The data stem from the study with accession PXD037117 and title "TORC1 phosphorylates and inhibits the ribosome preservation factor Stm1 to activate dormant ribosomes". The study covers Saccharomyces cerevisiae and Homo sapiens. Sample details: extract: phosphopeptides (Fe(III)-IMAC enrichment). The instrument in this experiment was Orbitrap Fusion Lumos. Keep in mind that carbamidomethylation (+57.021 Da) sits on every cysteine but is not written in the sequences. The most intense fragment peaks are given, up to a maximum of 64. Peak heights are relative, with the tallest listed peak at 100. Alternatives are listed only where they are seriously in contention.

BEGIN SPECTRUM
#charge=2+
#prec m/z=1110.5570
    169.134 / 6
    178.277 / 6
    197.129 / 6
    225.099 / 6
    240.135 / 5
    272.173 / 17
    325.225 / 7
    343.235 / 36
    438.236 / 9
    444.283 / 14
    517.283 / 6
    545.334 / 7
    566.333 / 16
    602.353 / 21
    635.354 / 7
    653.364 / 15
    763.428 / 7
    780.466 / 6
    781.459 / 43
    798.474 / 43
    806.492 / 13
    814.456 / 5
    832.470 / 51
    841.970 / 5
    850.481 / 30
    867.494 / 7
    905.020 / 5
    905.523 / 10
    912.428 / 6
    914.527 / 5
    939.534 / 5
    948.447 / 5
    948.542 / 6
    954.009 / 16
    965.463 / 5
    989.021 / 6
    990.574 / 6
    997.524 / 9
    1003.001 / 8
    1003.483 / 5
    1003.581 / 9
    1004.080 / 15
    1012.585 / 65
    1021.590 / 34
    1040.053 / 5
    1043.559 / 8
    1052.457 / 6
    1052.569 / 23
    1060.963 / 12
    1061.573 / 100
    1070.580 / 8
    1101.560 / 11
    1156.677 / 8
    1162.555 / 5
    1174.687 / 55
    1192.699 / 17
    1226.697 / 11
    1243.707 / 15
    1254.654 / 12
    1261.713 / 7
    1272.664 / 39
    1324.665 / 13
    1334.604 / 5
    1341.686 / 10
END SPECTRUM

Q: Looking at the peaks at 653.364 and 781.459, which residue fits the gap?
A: The spacing comes out at 128.095. That corresponds to lysine (K), residue mass 128.095.

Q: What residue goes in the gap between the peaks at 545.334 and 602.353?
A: A difference of 57.019 is observed; it matches glycine (G), residue mass 57.021.

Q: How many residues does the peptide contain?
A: The peptide is 21 residues long.

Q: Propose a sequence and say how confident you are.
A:
- KSPSGPVKS(ph)PPLS(ph)PVGTTPVK: 99%

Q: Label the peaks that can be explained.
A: 1061.573 (parent-H3PO4++) | 1174.687 (y12-H3PO4) | 781.459 (b8) | 798.474 (y8) | 1272.664 (y12) | 343.235 (y3) | 850.481 (b9-H3PO4) | 602.353 (y6) | 954.009 (y19-H3PO4++) | 566.333 (internal PSGPVK) | 653.364 (b7) | 444.283 (y4) | 1324.665 (b13-H3PO4) | 1254.654 (y12-H2O) | 1101.560 (parent-H2O++) | 1341.686 (y13-H3PO4) | 438.236 (internal PSGPV) | 997.524 (y20-H3PO4++) | 1003.001 (y19++) | 325.225 (y3-H2O) | 867.494 (y9-H3PO4) | 545.334 (y5) | 635.354 (b7-H2O) | 169.134 (internal PV-CO) | 197.129 (internal PV) | 780.466 (y8-H2O)

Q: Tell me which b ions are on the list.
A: b7 and b8.

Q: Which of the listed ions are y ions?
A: y3, y4, y5, y6, y8, y12 and y19.